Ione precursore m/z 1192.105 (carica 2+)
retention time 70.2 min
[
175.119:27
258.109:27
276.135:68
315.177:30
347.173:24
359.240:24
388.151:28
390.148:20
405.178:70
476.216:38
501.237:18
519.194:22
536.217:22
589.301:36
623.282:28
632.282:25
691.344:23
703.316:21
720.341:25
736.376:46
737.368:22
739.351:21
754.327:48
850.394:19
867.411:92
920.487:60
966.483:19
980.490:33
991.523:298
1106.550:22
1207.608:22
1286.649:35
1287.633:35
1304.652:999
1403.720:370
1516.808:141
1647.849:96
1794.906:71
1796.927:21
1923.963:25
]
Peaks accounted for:
  175.119 y(1)
  258.109 internal QE
  276.135 internal FQ
  347.173 internal AFQ
  359.240 y(3)
  405.178 internal FQE
  476.216 internal AFQE
  536.217 internal QEFM
  589.301 b(5)
  736.376 b(6)
  867.411 b(7)
  920.487 y(8)
  980.490 b(8)
  991.523 y(9)
  1106.550 y(10)
  1207.608 y(11)
  1286.649 y(12)-H2O
  1287.633 y(12)-NH3
  1304.652 y(12)
  1403.720 y(13)
  1516.808 y(14)
  1647.849 y(15)
  1794.906 y(16)
  1923.963 y(17)
Putative IDs:
  LAFQEFMIVPTDAPTFSEALR 0.99
Modifications: none
Formula: C110H167N25O32S
Bond coverage: 12 of 20
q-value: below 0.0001

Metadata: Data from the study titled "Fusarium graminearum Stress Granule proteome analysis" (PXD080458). Sample from Fusarium graminearum. Experimental condition: extract: stress granule-enriched fraction. Protease for the digest: trypsin. Acquisition instrument: Q Exactive.